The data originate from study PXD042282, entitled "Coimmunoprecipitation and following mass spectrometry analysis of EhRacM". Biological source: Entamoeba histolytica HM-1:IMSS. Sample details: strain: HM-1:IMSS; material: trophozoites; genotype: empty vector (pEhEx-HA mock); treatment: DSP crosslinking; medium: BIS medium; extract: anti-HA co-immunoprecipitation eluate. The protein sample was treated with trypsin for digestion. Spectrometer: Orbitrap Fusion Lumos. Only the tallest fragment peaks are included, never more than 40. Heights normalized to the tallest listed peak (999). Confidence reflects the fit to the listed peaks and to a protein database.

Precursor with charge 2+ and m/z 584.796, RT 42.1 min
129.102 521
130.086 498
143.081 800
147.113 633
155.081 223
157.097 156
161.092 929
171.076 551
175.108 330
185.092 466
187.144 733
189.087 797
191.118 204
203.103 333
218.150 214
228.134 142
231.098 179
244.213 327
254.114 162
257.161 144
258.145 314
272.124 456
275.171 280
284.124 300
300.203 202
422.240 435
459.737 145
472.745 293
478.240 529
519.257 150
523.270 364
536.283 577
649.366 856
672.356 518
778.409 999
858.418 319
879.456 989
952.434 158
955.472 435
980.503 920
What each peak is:
- y1+ +K, 147.113
- y2+ +Q, 275.171
- y3+ +F, 422.240
- y4+ +N, 536.283
- y5+ +L, 649.366
- y6+ +E, 778.409
- y7+ +T, 879.456
- y8+ +T, 980.503
- b2+ +ST, 189.087
- y1-H2O+, 129.102
- y1-NH3+, 130.086
- y2-H2O+, 257.161
- y2-NH3+, 258.145
- y4-NH3+, 519.257
- b2-H2O+, 171.076
- b3-H2O+, 272.124
- a2+, 161.092
- internal TT-CO, 175.108
- internal TT-H2O, 185.092
- internal TT, 203.103
- internal LN, 228.134
- internal TE, 231.098
Interpretation: STTTELNFQK
Est. probability: 99%
Intensity explained: 65%; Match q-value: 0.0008; Order not shown by the fragments: S1-T2